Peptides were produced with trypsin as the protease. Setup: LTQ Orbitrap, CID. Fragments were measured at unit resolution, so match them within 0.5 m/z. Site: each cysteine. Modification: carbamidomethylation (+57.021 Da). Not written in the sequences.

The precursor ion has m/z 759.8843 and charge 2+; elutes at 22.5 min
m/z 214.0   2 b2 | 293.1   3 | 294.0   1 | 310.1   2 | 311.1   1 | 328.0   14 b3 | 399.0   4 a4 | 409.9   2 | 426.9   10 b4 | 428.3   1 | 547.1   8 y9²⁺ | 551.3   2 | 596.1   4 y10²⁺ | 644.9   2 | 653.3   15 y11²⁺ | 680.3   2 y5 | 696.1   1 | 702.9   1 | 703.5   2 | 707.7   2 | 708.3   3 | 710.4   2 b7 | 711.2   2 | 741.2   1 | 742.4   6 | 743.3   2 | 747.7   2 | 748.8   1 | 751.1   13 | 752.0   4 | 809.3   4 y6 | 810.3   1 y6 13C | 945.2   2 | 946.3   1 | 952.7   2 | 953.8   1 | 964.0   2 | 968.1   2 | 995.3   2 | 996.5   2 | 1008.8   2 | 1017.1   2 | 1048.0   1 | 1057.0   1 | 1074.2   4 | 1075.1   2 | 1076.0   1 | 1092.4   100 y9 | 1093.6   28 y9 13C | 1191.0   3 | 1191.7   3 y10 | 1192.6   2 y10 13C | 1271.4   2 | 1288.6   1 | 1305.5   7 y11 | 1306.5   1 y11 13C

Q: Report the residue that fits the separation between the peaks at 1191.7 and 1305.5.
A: The gap comes to 113.8. The residue that fits is asparagine (N), residue mass 114.0.

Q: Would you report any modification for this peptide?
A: Modifications to report: none.

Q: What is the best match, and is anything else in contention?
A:
- NVNVPGEEEFRTK, firm, 99%

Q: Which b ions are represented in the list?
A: b2, b3, b4 and b7.

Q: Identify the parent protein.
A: Alkyl hydroperoxide reductase subunit F (C8U37_1082, A0A2T5IKS9), residues 320 to 332.